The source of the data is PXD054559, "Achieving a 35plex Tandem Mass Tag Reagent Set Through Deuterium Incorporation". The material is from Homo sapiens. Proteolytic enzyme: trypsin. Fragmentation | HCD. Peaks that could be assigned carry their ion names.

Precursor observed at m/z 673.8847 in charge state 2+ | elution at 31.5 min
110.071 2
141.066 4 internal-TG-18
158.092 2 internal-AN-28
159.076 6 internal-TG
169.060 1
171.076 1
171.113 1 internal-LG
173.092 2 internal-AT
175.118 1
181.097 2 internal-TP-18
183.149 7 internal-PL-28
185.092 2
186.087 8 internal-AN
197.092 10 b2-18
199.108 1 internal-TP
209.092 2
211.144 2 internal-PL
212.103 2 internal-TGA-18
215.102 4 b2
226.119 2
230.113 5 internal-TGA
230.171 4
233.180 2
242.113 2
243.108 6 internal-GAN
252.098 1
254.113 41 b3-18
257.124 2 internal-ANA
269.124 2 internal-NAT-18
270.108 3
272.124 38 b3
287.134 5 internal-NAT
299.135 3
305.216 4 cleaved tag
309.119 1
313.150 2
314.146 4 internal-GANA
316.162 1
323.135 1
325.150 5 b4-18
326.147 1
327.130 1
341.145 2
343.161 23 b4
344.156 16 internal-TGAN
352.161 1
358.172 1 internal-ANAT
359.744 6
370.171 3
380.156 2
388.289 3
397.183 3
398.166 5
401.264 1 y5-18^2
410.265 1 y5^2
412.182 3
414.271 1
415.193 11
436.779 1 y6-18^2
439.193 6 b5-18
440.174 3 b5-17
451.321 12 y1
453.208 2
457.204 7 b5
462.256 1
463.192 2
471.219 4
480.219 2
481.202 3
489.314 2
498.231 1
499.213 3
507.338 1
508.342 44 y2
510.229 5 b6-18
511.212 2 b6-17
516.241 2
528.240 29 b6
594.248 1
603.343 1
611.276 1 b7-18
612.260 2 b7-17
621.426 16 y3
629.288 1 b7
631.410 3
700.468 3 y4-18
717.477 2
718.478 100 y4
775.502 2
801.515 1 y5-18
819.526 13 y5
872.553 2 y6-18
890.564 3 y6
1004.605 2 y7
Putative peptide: [Acetyl]-ATGANATPLGK[TMTpro] (99%)
Modifications: acetylation on the N-terminus and a TMTpro tag on K11; Formula: C52[13C]7H100N14[15N]2O19; Precursor mass error: +1.7 ppm; Matched intensity: 81%; Bond coverage: 9 of 10; Observed mass: 1345.755 Da; Order not shown by the fragments: A1-T2